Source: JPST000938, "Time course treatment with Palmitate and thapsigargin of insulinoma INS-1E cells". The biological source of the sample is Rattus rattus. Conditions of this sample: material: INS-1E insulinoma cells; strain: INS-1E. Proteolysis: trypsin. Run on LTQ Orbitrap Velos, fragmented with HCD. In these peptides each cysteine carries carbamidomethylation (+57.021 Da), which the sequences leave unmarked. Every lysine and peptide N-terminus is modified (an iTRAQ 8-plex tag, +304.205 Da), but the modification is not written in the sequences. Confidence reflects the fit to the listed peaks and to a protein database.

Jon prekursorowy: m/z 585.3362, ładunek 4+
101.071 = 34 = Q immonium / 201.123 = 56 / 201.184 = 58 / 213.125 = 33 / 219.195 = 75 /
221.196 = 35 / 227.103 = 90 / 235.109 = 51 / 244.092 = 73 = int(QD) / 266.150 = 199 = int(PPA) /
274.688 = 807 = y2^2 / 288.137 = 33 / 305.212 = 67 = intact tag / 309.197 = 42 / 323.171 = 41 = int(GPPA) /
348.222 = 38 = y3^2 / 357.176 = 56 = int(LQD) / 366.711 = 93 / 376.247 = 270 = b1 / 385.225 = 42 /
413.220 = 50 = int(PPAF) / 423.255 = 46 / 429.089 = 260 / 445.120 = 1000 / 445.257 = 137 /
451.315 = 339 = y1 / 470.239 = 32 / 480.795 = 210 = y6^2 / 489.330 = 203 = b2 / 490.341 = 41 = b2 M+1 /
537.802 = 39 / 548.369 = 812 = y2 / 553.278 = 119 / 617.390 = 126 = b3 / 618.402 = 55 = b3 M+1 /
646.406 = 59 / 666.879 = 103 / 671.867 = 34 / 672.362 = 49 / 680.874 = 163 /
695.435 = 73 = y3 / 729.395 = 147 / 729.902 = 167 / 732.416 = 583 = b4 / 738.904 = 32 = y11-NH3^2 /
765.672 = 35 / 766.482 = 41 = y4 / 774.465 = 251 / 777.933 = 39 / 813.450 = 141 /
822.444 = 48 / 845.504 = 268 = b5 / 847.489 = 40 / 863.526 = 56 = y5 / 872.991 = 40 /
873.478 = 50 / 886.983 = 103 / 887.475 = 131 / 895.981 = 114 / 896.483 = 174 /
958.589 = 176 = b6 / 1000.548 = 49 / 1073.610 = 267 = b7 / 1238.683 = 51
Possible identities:
  ALQDILDFTGPPAFPK	99%
Molecular formula: C96[13C]14H172N24[15N]2O29; Explained intensity: 54%; Bonds covered: 13 of 15; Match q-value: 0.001; Source protein: MAP7 domain-containing protein 2 (Map7d2, D4A4L4); Position in protein: 716-731; Observed mass: 2337.316 Da; Order not fixed by the main ion series: F8-G10